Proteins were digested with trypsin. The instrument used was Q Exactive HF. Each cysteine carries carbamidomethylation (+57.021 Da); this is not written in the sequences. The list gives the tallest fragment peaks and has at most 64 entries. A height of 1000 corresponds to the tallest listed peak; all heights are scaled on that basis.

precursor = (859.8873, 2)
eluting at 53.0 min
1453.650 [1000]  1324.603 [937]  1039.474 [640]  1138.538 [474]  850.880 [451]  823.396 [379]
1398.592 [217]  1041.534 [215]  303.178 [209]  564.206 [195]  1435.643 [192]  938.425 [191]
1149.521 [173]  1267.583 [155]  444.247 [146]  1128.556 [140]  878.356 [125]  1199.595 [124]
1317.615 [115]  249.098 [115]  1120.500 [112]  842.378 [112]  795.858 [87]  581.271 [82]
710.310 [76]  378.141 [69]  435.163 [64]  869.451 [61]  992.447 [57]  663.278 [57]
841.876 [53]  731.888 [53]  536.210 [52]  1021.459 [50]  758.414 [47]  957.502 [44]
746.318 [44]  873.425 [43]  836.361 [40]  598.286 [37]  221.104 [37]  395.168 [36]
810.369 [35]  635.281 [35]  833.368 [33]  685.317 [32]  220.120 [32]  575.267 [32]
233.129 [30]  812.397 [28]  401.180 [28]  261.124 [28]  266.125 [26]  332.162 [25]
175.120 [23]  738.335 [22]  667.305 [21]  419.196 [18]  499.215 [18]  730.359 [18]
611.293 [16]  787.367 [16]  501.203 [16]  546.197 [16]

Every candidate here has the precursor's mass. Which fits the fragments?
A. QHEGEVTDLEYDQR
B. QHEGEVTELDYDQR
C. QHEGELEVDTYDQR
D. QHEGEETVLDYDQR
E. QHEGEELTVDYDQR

Answer A: QHEGEVTDLEYDQR.

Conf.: firm, 99%
Fragment annotation: [(175.120, "y1 +R"), (303.178, "y2 +Q"), (581.271, "y4 +YD"), (710.310, "y5 +E"), (823.396, "y6 +L"), (938.425, "y7 +D"), (1039.474, "y8 +T"), (1138.538, "y9 +V"), (1267.583, "y10 +E"), (1324.603, "y11 +G"), (1453.650, "y12 +E"), (795.858, "y13(2+) +H"), (266.125, "b2 +QH"), (395.168, "b3 +E"), (401.180, "y3-17"), (1021.459, "y8-18"), (1435.643, "y12-18"), (249.098, "b2-17"), (378.141, "b3-17"), (435.163, "b4-17"), (564.206, "b5-17"), (663.278, "b6-17"), (1120.500, "b10-18"), (1398.592, "b12-18"), (850.880, "precursor-18(2+)")]